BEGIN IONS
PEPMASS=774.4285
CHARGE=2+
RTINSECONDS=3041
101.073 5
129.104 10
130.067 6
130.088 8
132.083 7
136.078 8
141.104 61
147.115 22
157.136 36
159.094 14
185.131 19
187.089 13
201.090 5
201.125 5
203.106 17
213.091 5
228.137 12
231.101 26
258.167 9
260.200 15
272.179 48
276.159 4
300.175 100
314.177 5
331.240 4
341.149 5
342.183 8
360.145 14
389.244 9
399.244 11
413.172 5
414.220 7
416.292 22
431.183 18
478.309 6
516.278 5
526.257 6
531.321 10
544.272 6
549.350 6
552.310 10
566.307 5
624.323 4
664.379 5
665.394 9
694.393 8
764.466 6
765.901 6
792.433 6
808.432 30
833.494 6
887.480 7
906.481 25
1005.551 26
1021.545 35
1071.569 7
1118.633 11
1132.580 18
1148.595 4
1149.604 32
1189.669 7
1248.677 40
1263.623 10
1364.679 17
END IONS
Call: IWVQNVNYDGVIK
Assignment confidence: confident
Mods: none; Calculated mass: 1546.8144 Da; Mass error: +18.1 ppm; Intensity explained: 50%; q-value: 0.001; Protein's organism: Carnobacterium maltaromaticum; Precursor neutral mass: 1546.842 Da; Order not shown by the fragments: I1-W2, N5-V6, G10-V11
What each peak is:
| m/z | ion |
|---|---|
| 147.115 | y1 +K |
| 260.200 | y2 +I |
| 416.292 | y4 +GV |
| 531.321 | y5 +D |
| 694.393 | y6 +Y |
| 808.432 | y7 +N |
| 1021.545 | y9 +NV |
| 1149.604 | y10 +Q |
| 1248.677 | y11 +V |
| 300.175 | b2 +IW |
| 399.244 | b3 +V |
| 129.104 | y1-H2O |
| 130.088 | y1-NH3 |
| 1132.580 | y10-NH3 |
| 624.323 | b5-NH3 |
| 272.179 | a2 |
| 228.137 | int(VQ) |
| 342.183 | int(VQN) |
| 414.220 | int(WVQ) |
| 101.073 | imm. Q |
| 136.078 | imm. Y |
| 159.094 | imm. W |
Probably co-isolated: TEEALVNQDAFALK/2 at m/z 774.91, with b2 231.101, y3 331.240, b3 360.145, b4 431.183, y4 478.309, b5 544.272, y5 549.350, y6 664.379, y7 792.433, y8 906.481, y9 1005.551, y10 1118.633, y11 1189.669

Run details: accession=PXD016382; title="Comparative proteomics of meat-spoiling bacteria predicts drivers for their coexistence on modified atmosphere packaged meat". Experimental condition: material: bacterial cells; medium: meat simulation medium; time: exponential growth phase. For digestion, trypsin was used. Fragmentation was carried out by HCD, with Q Exactive HF-X as the instrument.